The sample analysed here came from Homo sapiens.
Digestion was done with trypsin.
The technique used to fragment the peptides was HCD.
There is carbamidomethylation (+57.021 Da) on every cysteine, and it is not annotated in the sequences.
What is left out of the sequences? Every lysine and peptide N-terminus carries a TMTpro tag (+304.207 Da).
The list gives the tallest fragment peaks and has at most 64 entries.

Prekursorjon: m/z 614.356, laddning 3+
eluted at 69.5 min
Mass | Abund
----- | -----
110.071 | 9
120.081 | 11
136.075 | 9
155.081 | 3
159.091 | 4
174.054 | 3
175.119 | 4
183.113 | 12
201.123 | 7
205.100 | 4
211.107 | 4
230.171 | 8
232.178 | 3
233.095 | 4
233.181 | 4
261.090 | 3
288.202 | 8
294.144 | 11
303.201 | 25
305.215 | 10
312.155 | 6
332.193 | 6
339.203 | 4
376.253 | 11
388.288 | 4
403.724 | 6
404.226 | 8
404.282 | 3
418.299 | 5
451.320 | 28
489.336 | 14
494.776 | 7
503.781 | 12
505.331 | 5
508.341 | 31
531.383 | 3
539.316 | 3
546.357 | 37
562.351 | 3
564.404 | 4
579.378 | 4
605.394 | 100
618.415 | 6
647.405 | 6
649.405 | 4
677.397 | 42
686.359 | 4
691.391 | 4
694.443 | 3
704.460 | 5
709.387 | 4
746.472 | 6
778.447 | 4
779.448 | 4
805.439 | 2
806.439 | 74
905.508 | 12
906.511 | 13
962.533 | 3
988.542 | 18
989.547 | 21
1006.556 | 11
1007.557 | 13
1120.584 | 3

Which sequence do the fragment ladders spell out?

The uncharged mass of the precursor at m/z 614.356 (3+) is 1840.046 Da.

The y ions, taken from the C-terminus, build up from water plus a proton (19.018):
y1 451.320: +432.302 = K(+304.21)
y2 508.341: +57.021 = G
y3 605.394: +97.053 = P
y4 704.460: +99.066 = V
Subtracting the last y ion from MH+: 1136.59 = a stretch of undetermined residues

From a start of one proton (1.007), the b ions read from the N-terminal end:
b1 376.253: +375.246 = A with the terminal +304.21
b2 489.336: +113.083 = L/I
b3 546.357: +57.021 = G
b4 677.397: +131.040 = M
b5 806.439: +129.042 = E
b6 905.508: +99.069 = V
b7 1006.556: +101.048 = T

From b 1006.556, y 704.460 and the neutral mass: 131.04 = M

Calculated mass 1840.045 Da; matched peptide ALGMEVTMVPGK. The ladders do not distinguish L from I.

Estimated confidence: very strong
Ions assigned:
y3	605.394
b5	806.439
b4	677.397
b3	546.357
y2	508.341
y1	451.320
y3 2+	303.201
b7-H2O isotope	989.547
b7-H2O	988.542
b2	489.336
b6 isotope	906.511
b7 isotope	1007.557
internal VT-H2O	183.113
b6	905.508
b7	1006.556
b1	376.253
whole tag	305.215
internal VT	201.123
y4	704.460
a4	649.405
internal TM	233.095
internal TM-CO	205.100
a5	778.447
internal PG	155.081
internal ME	261.090